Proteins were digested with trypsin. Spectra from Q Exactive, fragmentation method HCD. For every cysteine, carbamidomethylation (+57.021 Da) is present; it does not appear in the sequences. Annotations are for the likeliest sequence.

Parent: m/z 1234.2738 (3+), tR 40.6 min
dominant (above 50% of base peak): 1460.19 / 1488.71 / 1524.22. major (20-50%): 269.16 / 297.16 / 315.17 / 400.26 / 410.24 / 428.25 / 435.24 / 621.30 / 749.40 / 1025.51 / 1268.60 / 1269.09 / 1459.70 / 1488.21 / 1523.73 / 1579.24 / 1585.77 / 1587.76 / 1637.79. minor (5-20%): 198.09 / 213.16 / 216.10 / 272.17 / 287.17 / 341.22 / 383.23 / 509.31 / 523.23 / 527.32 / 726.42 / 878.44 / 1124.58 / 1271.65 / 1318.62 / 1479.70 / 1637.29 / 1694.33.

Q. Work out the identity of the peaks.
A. y2 +PR at 272.17 | y3 +Y at 435.24 | y5 +GE at 621.30 | y6 +K at 749.40 | y7 +E at 878.44 | y8 +F at 1025.51 | y9 +V at 1124.58 | y10 +F at 1271.65 | y13 +GEQ at 1585.77 | y21²⁺ at 1268.60 | y24²⁺ +PWV at 1459.70 | y25²⁺ +G at 1488.21 | y26²⁺ +A at 1523.73 | y27²⁺ +Q at 1587.76 | y28²⁺ +V at 1637.29 | b3 +AGS at 216.10 | b4 +V at 315.17 | b5 +L at 428.25 | b6 +V at 527.32 | b8 +QA at 726.42 | y25-NH3²⁺ at 1479.70 | y27-NH3²⁺ at 1579.24 | b3-H2O at 198.09 | b4-H2O at 297.16 | b5-H2O at 410.24 | b6-H2O at 509.31 | a4 at 287.17 | a5 at 400.26 | internal VL at 213.16 | internal LVQ at 341.22 | y24²⁺ M+1 at 1460.19 | y25²⁺ M+1 at 1488.71 | y26²⁺ M+1 at 1524.22 | y28²⁺ M+1 at 1637.79

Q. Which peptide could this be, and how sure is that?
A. AGSVLVQAGPWVGYEQANCKGEQFVFEKGEYPR [secure, 99%]

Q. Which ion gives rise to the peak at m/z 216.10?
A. m/z 216.10: b3, the first 3 residues (AGS), charge 1+.

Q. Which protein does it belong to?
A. Beta-crystallin B2 (CRYBB2, P43320), residues 49 to 81.

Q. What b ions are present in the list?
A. b3, b4, b5, b6 and b8.